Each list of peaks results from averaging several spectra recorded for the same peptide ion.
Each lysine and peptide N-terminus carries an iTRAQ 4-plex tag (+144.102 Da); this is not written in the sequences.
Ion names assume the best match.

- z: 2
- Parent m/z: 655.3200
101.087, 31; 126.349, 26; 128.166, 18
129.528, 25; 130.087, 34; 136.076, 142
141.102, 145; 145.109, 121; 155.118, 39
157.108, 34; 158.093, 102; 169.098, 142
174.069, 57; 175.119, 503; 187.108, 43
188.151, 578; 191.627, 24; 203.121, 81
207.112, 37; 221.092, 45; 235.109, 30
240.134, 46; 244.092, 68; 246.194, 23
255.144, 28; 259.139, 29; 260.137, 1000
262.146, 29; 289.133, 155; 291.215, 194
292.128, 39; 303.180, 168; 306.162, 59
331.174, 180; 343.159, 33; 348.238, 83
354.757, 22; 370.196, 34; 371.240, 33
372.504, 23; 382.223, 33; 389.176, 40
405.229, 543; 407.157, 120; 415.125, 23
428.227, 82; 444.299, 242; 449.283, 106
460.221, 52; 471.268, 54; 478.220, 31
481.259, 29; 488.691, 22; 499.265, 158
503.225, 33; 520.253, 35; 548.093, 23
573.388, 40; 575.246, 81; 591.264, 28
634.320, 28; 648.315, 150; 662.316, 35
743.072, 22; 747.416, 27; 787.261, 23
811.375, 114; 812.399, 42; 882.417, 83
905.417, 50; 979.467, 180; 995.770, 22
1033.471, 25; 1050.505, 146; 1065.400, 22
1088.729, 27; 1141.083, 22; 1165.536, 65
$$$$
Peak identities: y1 +R (175.12), y2 +M (306.16), y3 +V (405.23), y4 +D (520.25), y6 +GA (648.32), y7 +Y (811.38), y8 +A (882.42), y9 +P (979.47), y10 +A (1050.51), b1 +D (260.14), b2 +A (331.17), b3 +P (428.23), b4 +A (499.27), b8 (905.42), y1-H2O (157.11), y1-NH3 (158.09), y2-NH3 (289.13), y4-NH3 (503.23), y10-NH3 (1033.47), a2 (303.18), a4 (471.27), internal AP-CO (141.10), internal AP (169.10), internal AY-CO (207.11), internal YG (221.09), internal AY (235.11), internal APA (240.13), internal GAD (244.09), internal AYG (292.13), internal GADV (343.16), internal YGAD (407.16), internal PAYGA (460.22), internal PAYGAD (575.25), imm. Y (136.08), whole tag (145.11)
Top hit: DAPAYGADVMR - confident, 99%
Modified residues: only the fixed ones; Chemical formula: C53[13C]3H88N15[15N]O18S; Calculated mass: 1308.6254 Da; Explained intensity: 67%; Backbone bonds with an ion: 9 of 10; Species: Arabidopsis thaliana; Stretches of unproven order: G6-A7

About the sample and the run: organism=Arabidopsis thaliana. Fragmentation was carried out by HCD.